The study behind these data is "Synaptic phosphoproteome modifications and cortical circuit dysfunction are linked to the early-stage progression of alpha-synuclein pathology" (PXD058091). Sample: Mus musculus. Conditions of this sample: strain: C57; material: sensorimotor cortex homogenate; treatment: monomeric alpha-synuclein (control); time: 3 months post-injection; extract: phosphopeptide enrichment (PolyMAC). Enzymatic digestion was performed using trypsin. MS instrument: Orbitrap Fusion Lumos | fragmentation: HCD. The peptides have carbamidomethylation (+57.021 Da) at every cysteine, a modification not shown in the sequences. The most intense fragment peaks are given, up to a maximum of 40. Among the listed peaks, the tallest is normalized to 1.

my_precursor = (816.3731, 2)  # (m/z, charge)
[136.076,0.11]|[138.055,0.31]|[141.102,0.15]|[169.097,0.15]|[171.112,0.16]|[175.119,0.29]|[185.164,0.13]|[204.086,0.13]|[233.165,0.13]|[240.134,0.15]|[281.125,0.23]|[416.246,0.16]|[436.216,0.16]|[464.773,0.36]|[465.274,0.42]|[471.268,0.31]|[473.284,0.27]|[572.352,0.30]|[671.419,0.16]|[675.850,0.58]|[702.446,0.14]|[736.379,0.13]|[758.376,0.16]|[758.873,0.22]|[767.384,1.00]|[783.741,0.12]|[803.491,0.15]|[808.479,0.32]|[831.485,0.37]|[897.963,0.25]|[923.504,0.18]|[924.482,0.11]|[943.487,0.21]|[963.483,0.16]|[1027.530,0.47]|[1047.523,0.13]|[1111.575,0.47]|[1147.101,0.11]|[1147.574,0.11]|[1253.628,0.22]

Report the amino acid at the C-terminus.
It is arginine (R).

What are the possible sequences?
S[Phospho]NPGSWDHVVGQIR, 99%

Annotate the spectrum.
- 175.119: y1
- 281.125: b3-H3PO4
- 473.284: y4
- 572.352: y5
- 671.419: y6
- 675.850: y12++
- 767.384: prec-H3PO4++
- 808.479: y7
- 923.504: y8
- 1253.628: y11

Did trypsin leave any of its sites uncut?
Zero missed sites.

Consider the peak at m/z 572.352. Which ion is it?
At m/z 572.352 the ion is y5, which denotes the last 5 residues (VGQIR), charge 1+.

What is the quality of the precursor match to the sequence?
Compared with the calculated m/z (816.3699), the error amounts to +3.9 ppm.